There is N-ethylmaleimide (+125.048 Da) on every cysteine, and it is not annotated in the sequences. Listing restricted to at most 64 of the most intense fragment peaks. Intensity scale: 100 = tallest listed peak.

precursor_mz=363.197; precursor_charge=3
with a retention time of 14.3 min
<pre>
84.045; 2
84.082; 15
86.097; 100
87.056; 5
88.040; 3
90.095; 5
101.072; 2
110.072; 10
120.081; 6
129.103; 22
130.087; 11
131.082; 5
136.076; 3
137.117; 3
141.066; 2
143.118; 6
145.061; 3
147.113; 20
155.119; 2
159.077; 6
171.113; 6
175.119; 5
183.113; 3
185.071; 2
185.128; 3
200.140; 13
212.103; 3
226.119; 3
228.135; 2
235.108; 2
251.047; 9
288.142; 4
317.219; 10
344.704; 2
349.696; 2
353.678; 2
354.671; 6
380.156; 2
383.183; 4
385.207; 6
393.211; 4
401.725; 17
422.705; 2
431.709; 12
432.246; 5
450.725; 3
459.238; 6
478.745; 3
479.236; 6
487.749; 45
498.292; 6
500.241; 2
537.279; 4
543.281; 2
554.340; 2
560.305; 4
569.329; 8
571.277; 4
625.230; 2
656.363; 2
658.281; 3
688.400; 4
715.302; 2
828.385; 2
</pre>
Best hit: LGDNKQDGIK
Chance of being right: 99%
Molecular formula: C45H78N14O17; Monoisotopic mass: 1086.5669 Da; Share of listed intensity explained: 65%; Bond coverage: 9 of 9; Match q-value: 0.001; Stretches of unproven order: none
Peak annotations:
ion	m/z
imm(Q-NH3)	84.045
imm(K-NH3)	84.082
imm(L/I)	86.097
imm(N)	87.056
imm(D)	88.040
imm(Q)	101.072
y1-H2O	129.103
y1-NH3	130.087
a2	143.118
y1	147.113
b2	171.113
y3	317.219
y6²⁺	344.704
y7-NH3²⁺	393.211
y7²⁺	401.725
y4	432.246
y8-NH3²⁺	450.725
y8²⁺	459.238
y9-H2O²⁺	478.745
y9-NH3²⁺	479.236
y9²⁺	487.749
y5-NH3	543.281
y5	560.305
y6	688.400
b8	828.385

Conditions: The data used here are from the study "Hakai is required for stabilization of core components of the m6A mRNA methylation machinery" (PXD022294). The sample under study is from Drosophila melanogaster. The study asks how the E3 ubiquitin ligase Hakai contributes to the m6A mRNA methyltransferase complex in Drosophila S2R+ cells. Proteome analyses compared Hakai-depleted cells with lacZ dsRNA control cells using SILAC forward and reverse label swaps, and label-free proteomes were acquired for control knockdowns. The sample: strain: S2R+; material: cells; silac mix: Hakai knockdown (heavy) vs lacZ control knockdown (light), forward. Protein digestion was performed with trypsin. Instrument and fragmentation method: Q Exactive Plus, HCD.